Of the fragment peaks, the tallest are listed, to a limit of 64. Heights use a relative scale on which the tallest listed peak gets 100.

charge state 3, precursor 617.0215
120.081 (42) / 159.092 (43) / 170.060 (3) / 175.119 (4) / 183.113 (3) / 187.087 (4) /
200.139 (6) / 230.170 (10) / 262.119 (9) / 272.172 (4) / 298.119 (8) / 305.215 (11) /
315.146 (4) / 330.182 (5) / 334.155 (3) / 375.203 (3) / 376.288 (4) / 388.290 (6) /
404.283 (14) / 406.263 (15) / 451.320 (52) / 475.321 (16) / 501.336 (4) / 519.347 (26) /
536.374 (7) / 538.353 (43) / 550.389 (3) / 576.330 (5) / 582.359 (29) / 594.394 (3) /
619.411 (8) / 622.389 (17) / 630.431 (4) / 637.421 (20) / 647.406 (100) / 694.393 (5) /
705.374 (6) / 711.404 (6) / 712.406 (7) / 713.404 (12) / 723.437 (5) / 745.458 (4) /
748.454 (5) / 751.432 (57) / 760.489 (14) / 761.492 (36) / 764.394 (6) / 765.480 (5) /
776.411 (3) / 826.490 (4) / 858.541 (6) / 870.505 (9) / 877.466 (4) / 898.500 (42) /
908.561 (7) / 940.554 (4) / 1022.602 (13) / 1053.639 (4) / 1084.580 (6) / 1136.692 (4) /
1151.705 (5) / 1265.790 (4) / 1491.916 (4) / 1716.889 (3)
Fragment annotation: y1 +K[TMTpro] 451.320, y2 +S 538.353, y3 +V 637.421, y4 +Q 765.480, b1 +[TMTpro]-V 404.283, b2 +A 475.321, b3 +F 622.389, b4 +E 751.432, b5 +F 898.500, b6 +W 1084.580, y3-H2O 619.411, y4-NH3 748.454, a1 376.288, a3 594.394, a4 723.437, a5 870.505, int. WQ 315.146, int. FW 334.155, immonium F 120.081, immonium W 159.092, whole tag 305.215
Likeliest peptide: [TMTpro]-VAFEFWQVSK[TMTpro]
Confidence in the match: 0.99
Chemical formula: C77[13C]14H135N15[15N]4O21 | Theoretical neutral mass: 1848.0431 Da | Error: -0.2 ppm | Intensity explained: 49% | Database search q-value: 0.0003 | From protein: Low density lipoprotein receptor adapter protein 1 (Ldlrap1, Q8C142) | Protein positions: 166-175 | Order not fixed by the main ion series: none

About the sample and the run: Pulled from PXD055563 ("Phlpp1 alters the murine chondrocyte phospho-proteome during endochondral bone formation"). Taxonomy: Mus musculus. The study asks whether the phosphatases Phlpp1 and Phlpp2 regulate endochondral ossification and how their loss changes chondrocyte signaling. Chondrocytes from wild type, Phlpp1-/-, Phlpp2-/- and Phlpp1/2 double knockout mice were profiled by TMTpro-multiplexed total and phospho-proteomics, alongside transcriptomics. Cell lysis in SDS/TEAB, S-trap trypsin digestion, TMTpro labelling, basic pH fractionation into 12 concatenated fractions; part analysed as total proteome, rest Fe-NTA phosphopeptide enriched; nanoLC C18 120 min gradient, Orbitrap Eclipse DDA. The sample: material: chondrocytes; extract: total protein (unenriched); fraction: 08. Peptides were generated by digestion with trypsin.